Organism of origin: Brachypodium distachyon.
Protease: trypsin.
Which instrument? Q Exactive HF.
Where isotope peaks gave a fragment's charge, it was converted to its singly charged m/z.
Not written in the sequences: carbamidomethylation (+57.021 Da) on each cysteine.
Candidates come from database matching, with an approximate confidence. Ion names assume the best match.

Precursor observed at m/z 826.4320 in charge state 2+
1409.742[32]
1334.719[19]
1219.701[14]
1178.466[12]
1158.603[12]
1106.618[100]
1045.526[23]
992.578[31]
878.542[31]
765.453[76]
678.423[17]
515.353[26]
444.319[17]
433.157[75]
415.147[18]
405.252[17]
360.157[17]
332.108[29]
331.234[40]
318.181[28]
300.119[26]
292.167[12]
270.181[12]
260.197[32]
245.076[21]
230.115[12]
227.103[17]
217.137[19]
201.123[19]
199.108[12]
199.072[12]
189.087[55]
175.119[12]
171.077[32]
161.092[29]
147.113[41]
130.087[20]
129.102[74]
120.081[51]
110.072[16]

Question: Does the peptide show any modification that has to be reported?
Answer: None.

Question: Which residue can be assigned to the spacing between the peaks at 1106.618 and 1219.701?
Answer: The distance between the peaks is 113.083, which fits the residue mass of leucine or isoleucine (L/I), 113.084.

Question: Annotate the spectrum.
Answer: y1 147.113 | y2 260.197 | y3 331.234 | y4 444.319 | y5 515.353 | y6 678.423 | y7 765.453 | y8 878.542 | y9 992.578 | y10 1106.618 | y11 1219.701 | y12 1334.719 | b2 189.087 | b4 433.157 | y1-H2O 129.102 | y1-NH3 130.087 | b2-H2O 171.077 | b3-H2O 300.119 | b4-H2O 415.147 | a2 161.092 | LS internal 201.123 | ED internal 245.076 | SED internal 332.108

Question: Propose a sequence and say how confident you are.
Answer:
1. TSEDINNLSYALALK	0.99